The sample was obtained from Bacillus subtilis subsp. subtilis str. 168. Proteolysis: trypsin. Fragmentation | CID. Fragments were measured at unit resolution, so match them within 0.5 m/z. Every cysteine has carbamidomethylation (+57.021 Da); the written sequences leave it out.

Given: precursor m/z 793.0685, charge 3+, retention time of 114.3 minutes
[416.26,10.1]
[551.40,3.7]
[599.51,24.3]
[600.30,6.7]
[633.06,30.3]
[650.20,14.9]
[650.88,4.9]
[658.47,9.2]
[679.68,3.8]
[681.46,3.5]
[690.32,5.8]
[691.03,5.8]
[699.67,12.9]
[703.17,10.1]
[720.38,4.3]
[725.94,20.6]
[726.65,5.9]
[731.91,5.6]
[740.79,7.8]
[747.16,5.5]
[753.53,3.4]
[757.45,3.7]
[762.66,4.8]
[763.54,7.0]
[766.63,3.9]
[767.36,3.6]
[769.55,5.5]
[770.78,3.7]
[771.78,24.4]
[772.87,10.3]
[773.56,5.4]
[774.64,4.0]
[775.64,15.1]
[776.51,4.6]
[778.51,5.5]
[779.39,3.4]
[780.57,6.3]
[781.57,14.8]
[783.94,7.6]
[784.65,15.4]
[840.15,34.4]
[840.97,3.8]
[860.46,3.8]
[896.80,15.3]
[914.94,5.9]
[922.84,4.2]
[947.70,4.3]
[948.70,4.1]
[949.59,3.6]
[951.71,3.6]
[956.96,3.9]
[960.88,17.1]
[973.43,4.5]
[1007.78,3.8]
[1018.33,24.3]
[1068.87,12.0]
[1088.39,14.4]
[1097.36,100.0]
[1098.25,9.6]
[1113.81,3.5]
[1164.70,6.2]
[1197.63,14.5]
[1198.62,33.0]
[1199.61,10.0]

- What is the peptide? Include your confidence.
  ALGTDQLVSIDTRSFDIEPGDK (confident, 99%)

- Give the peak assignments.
  416.26 y(4)
633.06 y(11)^2+
658.47 y(6)
699.67 b(7)
747.16 y(13)^2+
773.56 y(7)
780.57 b(8)-H2O
781.57 b(8)-NH3 or y(14)-H2O^2+
840.15 y(15)^2+
860.46 b(16)^2+
896.80 y(16)^2+
960.88 y(17)^2+
1018.33 y(18)^2+
1068.87 y(19)^2+
1097.36 y(20)^2+
1113.81 b(11)